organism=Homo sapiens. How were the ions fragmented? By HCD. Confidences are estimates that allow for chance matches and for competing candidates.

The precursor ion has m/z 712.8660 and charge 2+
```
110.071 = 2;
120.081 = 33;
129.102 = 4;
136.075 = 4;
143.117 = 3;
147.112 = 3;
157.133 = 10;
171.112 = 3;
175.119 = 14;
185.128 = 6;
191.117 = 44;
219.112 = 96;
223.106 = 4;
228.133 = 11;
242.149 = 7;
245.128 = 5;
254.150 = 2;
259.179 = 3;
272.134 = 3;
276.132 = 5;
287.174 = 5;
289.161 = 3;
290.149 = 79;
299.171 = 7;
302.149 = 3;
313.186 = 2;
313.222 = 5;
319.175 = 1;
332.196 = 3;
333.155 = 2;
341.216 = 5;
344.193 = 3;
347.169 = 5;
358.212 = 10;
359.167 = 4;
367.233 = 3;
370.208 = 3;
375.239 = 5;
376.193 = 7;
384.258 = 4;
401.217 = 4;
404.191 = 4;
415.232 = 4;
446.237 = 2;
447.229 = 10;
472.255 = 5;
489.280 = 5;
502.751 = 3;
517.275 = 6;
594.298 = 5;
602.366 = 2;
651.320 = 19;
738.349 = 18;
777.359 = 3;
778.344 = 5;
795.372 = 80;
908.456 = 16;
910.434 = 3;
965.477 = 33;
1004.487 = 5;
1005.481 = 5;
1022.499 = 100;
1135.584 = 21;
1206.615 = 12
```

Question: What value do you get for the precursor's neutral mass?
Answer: M = (m/z − 1.00728) × 2 = 1423.717 Da.

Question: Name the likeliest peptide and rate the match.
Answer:
1. AFALGGLGSGFASNR (99%)

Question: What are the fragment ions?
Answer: immonium F 120.081, LG-CO internal 143.117, AL-CO internal 157.133, LG internal 171.112, y1 175.119, AL internal 185.128, a2 191.117, b2 219.112, LGG internal 228.133, ALG internal 242.149, GFA internal 276.132, y2 289.161, b3 290.149, ALGG internal 299.171, FAL internal 332.196, LGGL internal 341.216, y3-NH3 359.167, y3 376.193, y4 447.229, a6 489.280, y11-H2O++ 502.751, b6 517.275, y5 594.298, y6 651.320, y7 738.349, y8-H2O 777.359, y8-NH3 778.344, y8 795.372, y9 908.456, y10 965.477, y11-H2O 1004.487, y11-NH3 1005.481, y11 1022.499, y12 1135.584, y13 1206.615

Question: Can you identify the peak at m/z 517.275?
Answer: It is b6 at m/z 517.275: the first 6 residues (AFALGG), charge 1+.

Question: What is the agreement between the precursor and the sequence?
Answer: Calculated m/z 712.8677 implies an error of -2.4 ppm.